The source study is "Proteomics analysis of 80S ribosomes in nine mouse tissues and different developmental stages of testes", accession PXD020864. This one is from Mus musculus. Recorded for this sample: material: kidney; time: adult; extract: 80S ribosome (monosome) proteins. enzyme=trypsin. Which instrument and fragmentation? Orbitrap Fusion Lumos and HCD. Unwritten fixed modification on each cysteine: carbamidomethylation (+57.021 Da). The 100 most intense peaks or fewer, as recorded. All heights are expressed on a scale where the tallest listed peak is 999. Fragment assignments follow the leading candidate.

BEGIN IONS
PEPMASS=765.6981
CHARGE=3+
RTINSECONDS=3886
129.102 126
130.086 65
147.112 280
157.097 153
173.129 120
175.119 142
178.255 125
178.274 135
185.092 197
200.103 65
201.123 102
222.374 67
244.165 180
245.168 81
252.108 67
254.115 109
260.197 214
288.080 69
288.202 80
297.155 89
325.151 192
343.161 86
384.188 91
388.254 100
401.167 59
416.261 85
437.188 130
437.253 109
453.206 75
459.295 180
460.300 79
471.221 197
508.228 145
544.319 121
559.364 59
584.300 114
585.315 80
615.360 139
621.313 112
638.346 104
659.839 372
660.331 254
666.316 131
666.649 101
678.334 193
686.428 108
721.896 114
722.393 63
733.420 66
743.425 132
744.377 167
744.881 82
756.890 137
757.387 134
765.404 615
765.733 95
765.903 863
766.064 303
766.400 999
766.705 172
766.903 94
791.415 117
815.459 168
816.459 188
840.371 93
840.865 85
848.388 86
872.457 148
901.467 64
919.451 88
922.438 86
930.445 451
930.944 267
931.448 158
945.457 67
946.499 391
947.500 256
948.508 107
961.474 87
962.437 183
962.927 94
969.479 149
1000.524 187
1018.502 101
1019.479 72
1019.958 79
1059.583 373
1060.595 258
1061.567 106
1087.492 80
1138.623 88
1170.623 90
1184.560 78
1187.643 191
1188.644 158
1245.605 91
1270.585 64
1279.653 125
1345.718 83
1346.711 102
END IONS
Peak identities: 175.12 y1; 288.20 y2; 416.26 y3; 437.19 b4; 508.23 b5; 544.32 y4; 615.36 y5; 621.31 b6; 660.33 b7-H2O; 678.33 b7; 743.43 y6; 791.42 b8; 872.46 y7; 922.44 b9; 1000.52 y8
Candidate peptides:
  [Carbamyl]-GHQAALGLMEDEQEQAQQLR (prob. 80%)